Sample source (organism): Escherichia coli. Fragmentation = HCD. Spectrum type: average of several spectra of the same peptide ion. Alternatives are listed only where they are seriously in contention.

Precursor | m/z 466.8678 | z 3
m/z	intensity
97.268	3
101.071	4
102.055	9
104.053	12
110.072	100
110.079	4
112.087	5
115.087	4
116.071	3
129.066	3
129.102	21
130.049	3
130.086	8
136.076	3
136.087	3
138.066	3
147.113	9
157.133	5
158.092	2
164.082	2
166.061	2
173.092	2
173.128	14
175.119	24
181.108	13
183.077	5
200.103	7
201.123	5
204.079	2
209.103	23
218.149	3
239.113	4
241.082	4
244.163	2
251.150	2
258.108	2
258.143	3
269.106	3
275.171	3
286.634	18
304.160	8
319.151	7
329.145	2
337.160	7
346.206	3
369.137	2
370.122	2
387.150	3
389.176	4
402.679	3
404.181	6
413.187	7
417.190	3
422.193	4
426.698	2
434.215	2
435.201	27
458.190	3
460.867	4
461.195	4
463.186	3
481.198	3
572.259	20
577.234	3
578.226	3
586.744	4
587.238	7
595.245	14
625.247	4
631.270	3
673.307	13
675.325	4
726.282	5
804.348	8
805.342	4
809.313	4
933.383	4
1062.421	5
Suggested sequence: HAQEEMTHMQ(+0.98)R
Estimated confidence: 0.99
Modifications: deamidation on Q10; Molecular formula: C55H87N19O20S2; Calculated mass: 1397.5816 Da; Explained intensity: 70%; Protein match: Bacterial non-heme ferritin (ftnA, P0A998); Protein's organism: Escherichia coli; Order not shown by the fragments: none
Annotated peaks: 101.071 = imm(Q), 102.055 = imm(E), 104.053 = imm(M), 110.072 = imm(H), 112.087 = imm(R-NH3), 158.092 = y1-NH3, 175.119 = y1, 181.108 = a2, 200.103 = int(AQ), 209.103 = b2, 239.113 = int(TH), 258.108 = int(QE), 269.106 = int(HM), 286.634 = y4^2+, 304.160 = y2, 319.151 = b3-H2O, 329.145 = int(AQE), 337.160 = b3, 369.137 = int(QEE-H2O), 387.150 = int(QEE), 402.679 = y6^2+, 417.190 = y3-H2O, 435.201 = y3, 458.190 = y7-H2O^2+, 460.867 = parent-H2O^3+, 461.195 = parent-NH3^3+, 572.259 = y4, 577.234 = b5-H2O, 578.226 = b5-NH3, 586.744 = y9-H2O^2+, 587.238 = y9-NH3^2+, 595.245 = b5, 631.270 = y10^2+, 673.307 = y5, 726.282 = b6, 804.348 = y6, 805.342 = y6 isotope, 809.313 = b7-H2O, 933.383 = y7, 1062.421 = y8